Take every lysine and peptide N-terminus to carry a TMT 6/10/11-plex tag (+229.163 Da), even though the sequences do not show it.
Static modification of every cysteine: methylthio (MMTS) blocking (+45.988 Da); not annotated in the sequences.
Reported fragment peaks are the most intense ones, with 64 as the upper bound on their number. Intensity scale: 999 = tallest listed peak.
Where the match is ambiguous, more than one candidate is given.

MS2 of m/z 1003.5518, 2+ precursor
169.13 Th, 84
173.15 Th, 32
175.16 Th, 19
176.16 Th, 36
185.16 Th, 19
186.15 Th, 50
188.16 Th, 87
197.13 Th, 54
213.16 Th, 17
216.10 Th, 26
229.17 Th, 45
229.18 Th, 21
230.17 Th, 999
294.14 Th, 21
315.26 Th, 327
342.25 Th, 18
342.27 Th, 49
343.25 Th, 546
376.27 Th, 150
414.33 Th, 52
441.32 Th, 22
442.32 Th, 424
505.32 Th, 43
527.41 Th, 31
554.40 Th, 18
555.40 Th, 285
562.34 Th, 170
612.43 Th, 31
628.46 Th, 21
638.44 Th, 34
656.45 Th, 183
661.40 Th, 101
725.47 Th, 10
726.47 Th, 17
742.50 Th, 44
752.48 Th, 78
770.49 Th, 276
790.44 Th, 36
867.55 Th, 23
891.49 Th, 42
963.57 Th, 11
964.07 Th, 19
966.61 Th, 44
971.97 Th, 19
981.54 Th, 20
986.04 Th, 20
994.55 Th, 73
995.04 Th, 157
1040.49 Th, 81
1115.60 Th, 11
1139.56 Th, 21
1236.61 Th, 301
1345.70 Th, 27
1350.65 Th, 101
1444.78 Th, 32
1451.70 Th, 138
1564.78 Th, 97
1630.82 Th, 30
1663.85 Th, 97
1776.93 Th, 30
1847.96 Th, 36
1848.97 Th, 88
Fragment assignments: 169.13: int. PV-28 | 185.16: int. VL-28 | 197.13: int. PV | 213.16: int. VL | 216.10: int. TN | 230.17: whole tag | 315.26: a(1) | 343.25: b(1) | 376.27: y(1) | 414.33: a(2) | 442.32: b(2) | 505.32: y(2) | 527.41: a(3) | 555.40: b(3) | 562.34: y(3) | 628.46: a(4) | 638.44: b(4)-18 | 656.45: b(4) | 661.40: y(4) | 742.50: a(5) | 752.48: b(5)-18 | 770.49: b(5) | 790.44: y(5) | 867.55: b(6) | 891.49: y(6) | 966.61: b(7) | 994.55: parent-18^2 | 995.04: parent-17^2 | 1040.49: y(7) | 1115.60: b(8) | 1139.56: y(8) | 1236.61: y(9) | 1345.70: b(10) | 1350.65: y(10) | 1451.70: y(11) | 1564.78: y(12) | 1630.82: b(13) | 1663.85: y(13)
Best match: IVLTNPVCTEVGEK
How sure: 99%
Modifications: only the fixed ones; Elemental formula: C82[13C]8H154N18[15N]2O26S2; Precursor mass error: -5.1 ppm; Matched intensity: 87%; Bond coverage: 13 of 13; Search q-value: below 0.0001; Order taken from the database: none

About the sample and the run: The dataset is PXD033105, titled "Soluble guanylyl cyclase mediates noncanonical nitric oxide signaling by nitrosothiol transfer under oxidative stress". Species listed for the study: Mus musculus and Rattus norvegicus. The proteins were cleaved with trypsin. Recorded on Q Exactive HF.